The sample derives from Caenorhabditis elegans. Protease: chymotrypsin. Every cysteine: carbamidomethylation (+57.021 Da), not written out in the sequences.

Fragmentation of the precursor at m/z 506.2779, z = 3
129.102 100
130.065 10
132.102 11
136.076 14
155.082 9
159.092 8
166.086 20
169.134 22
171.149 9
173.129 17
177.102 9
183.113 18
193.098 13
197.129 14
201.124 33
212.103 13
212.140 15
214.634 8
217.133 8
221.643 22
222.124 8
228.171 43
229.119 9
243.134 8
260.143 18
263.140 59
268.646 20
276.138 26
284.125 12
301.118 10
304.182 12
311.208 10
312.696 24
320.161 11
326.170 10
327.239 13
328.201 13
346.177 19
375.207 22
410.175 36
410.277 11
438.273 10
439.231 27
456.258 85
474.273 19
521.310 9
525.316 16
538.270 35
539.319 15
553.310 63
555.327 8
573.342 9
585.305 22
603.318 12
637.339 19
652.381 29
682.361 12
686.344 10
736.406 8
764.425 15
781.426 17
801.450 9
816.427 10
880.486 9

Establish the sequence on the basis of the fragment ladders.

Precursor: m/z 506.2779; charge: 3+; neutral mass: 1515.812 Da.

With water plus a proton (19.018) as the starting point, the y ladder from the C-terminus reads:
y1 166.086: +147.068 = F
y2 263.140: +97.054 = P
y3 410.175: +147.035 = M(+15.99)
y4 538.270: +128.095 = K
y5 637.339: +99.069 = V
y6 736.406: +99.067 = V
Remaining mass between the last y ion and MH+: 780.41 = a gap, not read here

b ions, from the N-terminus, starting at a proton (1.007):
b? 456.258: +455.251 = a gap, not read here
b? 553.310: +97.052 = P
b? 652.381: +99.071 = V
b? 781.426: +129.045 = E
b? 880.486: +99.060 = V

So far the sequence reads {455.251}PVEVVKM[Oxidation]PF, with masses in place of the unread parts.

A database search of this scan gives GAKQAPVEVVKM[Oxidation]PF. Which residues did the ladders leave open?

455.251 = GAKQA (calculated 455.249)
Calculated mass 1515.812 Da; observed 1515.812 Da.

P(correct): 0.99
Fragment assignments: 166.09: y1, 263.14: y2, 410.18: y3, 538.27: y4, 637.34: y5, 736.41: y6, 456.26: b5, 553.31: b6, 652.38: b7, 781.43: b8, 880.49: b9, 346.18: y3-CH4SO, 474.27: y4-CH4SO, 573.34: y5-CH4SO, 801.45: y7-CH4SO, 439.23: b5-NH3, 268.65: b6-NH3 2+, 525.32: a6, 326.17: int PVE, 327.24: int VVK, 328.20: int AKQ, 375.21: int VKM[Oxidation]